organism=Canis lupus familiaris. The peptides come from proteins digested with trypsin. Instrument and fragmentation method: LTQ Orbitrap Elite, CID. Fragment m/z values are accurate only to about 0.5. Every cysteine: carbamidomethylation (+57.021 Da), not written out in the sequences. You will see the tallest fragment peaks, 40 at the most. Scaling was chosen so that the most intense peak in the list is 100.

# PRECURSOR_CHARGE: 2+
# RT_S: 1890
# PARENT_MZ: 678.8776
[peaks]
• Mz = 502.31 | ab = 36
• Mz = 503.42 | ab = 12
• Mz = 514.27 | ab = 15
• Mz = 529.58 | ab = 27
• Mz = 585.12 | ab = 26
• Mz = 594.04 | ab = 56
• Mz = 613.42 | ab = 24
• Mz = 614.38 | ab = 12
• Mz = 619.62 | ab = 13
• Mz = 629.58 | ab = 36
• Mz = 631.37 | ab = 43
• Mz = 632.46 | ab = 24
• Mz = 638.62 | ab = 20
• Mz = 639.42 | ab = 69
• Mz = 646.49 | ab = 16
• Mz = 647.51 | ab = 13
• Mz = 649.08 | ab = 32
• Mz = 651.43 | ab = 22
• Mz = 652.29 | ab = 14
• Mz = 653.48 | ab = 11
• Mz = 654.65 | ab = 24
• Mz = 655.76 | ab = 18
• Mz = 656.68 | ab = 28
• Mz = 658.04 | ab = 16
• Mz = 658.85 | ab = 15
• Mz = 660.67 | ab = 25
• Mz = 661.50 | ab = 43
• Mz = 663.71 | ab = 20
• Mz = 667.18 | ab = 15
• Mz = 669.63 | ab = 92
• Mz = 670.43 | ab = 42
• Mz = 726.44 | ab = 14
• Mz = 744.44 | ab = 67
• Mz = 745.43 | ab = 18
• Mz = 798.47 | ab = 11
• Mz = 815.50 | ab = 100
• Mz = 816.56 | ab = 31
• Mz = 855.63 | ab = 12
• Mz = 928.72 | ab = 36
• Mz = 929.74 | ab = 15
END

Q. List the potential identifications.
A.
1. VAEELALEQARK (confidence 99%)

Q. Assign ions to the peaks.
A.
  502.31 y4
  631.37 y5
  744.44 y6
  815.50 y7
  928.72 y8
  594.04 y10^2
  629.58 y11^2
  613.42 b6
  726.44 b7
  798.47 y7-NH3
  514.27 a5
  669.63 precursor-H2O^2
  503.42 y4 M+1
  745.43 y6 M+1
  816.56 y7 M+1
  929.74 y8 M+1